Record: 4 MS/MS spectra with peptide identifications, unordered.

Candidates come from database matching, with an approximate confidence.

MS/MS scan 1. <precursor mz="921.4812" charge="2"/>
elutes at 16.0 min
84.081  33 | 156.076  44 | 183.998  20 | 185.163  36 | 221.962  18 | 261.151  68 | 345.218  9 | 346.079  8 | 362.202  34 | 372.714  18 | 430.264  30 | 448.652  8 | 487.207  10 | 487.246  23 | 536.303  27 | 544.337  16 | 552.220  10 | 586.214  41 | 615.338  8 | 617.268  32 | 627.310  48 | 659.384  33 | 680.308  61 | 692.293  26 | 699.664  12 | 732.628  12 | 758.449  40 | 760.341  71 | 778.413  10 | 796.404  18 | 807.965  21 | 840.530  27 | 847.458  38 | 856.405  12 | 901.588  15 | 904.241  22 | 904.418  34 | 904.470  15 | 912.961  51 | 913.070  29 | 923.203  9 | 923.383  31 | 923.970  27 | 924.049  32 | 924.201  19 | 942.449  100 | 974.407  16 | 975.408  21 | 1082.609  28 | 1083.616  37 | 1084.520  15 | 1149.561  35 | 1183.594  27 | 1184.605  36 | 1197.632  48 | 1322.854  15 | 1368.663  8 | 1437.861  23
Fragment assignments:
261.151	y2 +NK
362.202	y3 +T
659.384	y6 +PSI
758.449	y7 +V
1082.609	y10 +PNL
1197.632	y11 +D
778.413	y14^2+ +TKE
760.341	b8
1084.520	b11 +PNL
1183.594	b12 +V
627.310	b7-H2O
912.961	prec-NH3^2+
84.081	Imm-K-NH3
1083.616	y10 13C
1184.605	b12 13C
Shortlist:
#1 AASGTKEDPNLVPSITNK (prob. 90%)
Mods: none
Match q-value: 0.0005
Protein's organism: Equus caballus

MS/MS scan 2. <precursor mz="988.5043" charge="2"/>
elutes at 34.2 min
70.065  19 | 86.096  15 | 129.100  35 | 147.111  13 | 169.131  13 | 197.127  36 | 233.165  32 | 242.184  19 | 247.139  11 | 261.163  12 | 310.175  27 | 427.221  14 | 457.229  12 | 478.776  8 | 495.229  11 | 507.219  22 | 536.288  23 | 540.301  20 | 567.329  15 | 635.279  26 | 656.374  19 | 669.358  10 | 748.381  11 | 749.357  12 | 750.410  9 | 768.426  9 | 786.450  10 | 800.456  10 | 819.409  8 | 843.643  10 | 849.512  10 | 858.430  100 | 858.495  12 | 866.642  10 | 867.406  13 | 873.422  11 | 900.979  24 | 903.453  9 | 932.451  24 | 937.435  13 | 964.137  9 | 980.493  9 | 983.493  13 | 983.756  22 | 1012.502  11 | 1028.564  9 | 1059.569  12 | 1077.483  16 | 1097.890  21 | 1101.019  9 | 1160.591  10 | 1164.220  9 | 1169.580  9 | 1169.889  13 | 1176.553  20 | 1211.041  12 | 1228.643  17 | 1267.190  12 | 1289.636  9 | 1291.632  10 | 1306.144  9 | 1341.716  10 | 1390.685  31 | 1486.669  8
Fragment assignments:
147.111	y1 +K
507.219	y4 +C[Carbamidomethyl]AE
635.279	y5 +Q
819.409	y7 +AI
1077.483	y9 +EE
1176.553	y10 +V
1289.636	y11 +L
1390.685	y12 +T
858.430	y15^2+ +PVE
261.163	b2 +IF
800.456	b7
1028.564	b9 +VE
1228.643	b11 +EA
1341.716	b12 +I
129.100	y1-H2O
669.358	b6-H2O
233.165	a2
427.221	PVET internal
540.301	PVETL internal
70.065	Imm-P
86.096	Imm-L/I
Shortlist:
#1 IFPVETLVEEAIQC[Carbamidomethyl]AEK (prob. 99%)
Mods: carbamidomethylation on C14
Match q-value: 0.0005
Protein's organism: Equus caballus

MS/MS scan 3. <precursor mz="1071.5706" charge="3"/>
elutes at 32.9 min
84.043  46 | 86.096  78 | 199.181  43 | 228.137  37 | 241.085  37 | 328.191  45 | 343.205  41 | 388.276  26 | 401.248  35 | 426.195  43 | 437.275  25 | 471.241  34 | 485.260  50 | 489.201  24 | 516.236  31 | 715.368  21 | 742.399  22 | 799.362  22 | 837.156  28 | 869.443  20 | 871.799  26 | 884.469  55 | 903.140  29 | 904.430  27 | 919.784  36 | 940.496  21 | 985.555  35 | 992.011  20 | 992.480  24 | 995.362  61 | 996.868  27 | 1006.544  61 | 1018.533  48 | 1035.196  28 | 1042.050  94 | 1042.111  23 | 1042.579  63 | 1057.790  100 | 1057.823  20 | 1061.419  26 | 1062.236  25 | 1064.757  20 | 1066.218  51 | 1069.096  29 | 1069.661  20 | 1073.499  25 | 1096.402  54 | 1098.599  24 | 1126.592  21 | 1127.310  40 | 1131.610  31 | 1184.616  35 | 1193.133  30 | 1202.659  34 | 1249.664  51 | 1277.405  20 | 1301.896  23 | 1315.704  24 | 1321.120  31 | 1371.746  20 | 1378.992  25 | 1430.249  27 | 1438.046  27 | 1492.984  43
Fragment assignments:
1018.533	y9
1131.610	y10 +L
1202.659	y11 +A
1042.579	y19^2+
1193.133	y22^2+ +GED
1249.664	y23^2+ +I
485.260	b4
715.368	b6 +VM
742.399	b13^2+
884.469	b15^2+ +HF
1126.592	b21^2+
1184.616	y22-NH3^2+
199.181	a2
471.241	IEEV internal
489.201	EEVM internal
84.043	Imm-E-H2O
86.096	Imm-L/I
Shortlist:
#1 LIEEVMIGEDKLIHFSGVALGEAC[Carbamidomethyl]TIVLR (prob. 90%)
Mods: carbamidomethylation on C24
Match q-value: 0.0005

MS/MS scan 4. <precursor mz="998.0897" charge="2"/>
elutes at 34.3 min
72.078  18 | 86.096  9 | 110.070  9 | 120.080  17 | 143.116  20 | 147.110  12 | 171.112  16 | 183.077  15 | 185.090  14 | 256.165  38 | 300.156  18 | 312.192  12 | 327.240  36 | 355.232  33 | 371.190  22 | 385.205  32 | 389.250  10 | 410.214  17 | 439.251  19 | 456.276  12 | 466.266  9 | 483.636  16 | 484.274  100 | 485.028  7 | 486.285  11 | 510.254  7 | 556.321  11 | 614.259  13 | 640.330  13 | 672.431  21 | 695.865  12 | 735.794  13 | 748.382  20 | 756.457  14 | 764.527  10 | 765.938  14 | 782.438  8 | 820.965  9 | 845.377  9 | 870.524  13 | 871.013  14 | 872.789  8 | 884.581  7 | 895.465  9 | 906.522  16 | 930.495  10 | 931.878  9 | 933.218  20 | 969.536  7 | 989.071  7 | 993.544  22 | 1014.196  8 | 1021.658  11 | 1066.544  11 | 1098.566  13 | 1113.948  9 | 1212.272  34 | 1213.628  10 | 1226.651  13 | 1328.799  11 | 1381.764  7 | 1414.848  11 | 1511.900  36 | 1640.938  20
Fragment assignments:
147.110	y1 +K
672.431	y6
884.581	y8 +VL
1414.848	y13
1511.900	y14 +P
756.457	y14^2+
1640.938	y15 +E
820.965	y15^2+
870.524	y16^2+ +V
256.165	b3 +ALA
355.232	b4 +V
484.274	b5 +E
466.266	b5-H2O
327.240	a4
456.276	a5
989.071	prec-H2O^2+
300.156	AVE internal
72.078	Imm-V
86.096	Imm-L/I
Shortlist:
#1 ALAVEPSLTTQVLGLLLEK (prob. 90%)
Mods: none
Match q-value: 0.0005
Protein's organism: Equus caballus

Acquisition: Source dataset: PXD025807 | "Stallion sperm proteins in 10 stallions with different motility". Sample origin: Equus caballus. Digest: trypsin. Fragment ions were generated by CID.